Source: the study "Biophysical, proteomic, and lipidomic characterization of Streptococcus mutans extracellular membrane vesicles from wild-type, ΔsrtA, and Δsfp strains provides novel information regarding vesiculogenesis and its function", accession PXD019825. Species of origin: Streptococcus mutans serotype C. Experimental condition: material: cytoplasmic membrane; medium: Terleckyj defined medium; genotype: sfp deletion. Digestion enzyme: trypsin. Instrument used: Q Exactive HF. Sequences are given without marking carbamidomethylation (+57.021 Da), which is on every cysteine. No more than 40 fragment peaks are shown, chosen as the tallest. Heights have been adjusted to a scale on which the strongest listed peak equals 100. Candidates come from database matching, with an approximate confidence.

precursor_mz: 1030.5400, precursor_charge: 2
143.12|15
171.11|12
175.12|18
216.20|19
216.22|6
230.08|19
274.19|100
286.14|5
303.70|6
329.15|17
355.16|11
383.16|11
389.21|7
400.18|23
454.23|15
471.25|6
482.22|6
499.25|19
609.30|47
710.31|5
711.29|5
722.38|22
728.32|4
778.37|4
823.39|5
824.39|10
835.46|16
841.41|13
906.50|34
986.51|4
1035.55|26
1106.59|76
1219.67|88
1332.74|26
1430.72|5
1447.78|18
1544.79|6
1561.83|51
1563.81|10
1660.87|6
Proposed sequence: AVDNVNN[Deamidated]IIAEALIGYDVR
Assignment confidence: 95%
Alternative assignments: -
Elemental formula: C90H146N24O31 | Error: +3.3 ppm | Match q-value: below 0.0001 | Protein match: Enolase (eno, Q8DTS9) | Location: 67-85 | Order taken from the database: A1-V2, G15-Y16
Ion assignments: 143.12 [a2]; 171.11 [b2]; 175.12 [y1]; 230.08 [internal DN]; 274.19 [y2]; 286.14 [b3]; 329.15 [internal VDN]; 383.16 [b4-NH3]; 389.21 [y3]; 400.18 [b4]; 471.25 [a5]; 482.22 [b5-NH3]; 499.25 [b5]; 609.30 [y5]; 710.31 [b7-H2O]; 711.29 [b7-NH3]; 722.38 [y6]; 728.32 [b7]; 823.39 [b8-H2O]; 824.39 [b8-NH3]; 835.46 [y7]; 841.41 [b8]; 906.50 [y8]; 986.51 [y18-NH3++]; 1035.55 [y9]; 1106.59 [y10]; 1219.67 [y11]; 1332.74 [y12]; 1447.78 [y13]; 1544.79 [y14-NH3]; 1561.83 [y14]; 1660.87 [y15]